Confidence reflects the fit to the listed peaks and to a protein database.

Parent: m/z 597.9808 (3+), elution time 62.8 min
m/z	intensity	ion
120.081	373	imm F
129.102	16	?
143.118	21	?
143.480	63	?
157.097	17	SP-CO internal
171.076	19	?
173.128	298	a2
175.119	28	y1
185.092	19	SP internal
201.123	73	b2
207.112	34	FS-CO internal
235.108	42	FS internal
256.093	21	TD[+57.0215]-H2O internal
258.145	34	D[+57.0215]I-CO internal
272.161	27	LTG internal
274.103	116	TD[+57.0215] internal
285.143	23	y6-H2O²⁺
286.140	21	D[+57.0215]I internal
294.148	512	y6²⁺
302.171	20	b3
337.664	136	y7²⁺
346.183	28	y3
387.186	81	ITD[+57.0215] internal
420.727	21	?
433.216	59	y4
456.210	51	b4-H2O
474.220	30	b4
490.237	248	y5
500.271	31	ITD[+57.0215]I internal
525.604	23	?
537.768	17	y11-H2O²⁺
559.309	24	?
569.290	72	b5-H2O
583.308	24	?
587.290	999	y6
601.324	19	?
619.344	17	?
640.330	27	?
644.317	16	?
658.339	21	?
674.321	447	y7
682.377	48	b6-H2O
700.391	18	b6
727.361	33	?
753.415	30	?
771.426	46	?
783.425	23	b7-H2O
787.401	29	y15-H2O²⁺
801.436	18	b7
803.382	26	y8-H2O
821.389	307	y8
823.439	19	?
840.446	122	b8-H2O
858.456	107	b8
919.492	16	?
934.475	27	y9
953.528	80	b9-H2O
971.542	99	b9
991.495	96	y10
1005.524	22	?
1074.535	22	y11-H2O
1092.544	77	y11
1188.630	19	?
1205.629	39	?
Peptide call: SITD[+57.0215]ILTGLFSPGSGNR (highly likely, 90%)
Mass error: +2.4 ppm
Bonds covered: 13 of 16
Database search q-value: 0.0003
Taxon: Caenorhabditis elegans
Precursor neutral mass: 1790.921 Da
Residues whose order the peaks leave open: S1-I2, G15-N16

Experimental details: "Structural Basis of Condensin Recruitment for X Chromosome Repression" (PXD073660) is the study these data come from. The biological source of the sample is Caenorhabditis elegans. Sample conditions: treatment: BS3 cross-linking; dose: 0.5 mM BS3; extract: in-gel trypsin digest of cross-linked bands. Digestion protease: trypsin. Acquisition instrument: Orbitrap Ascend.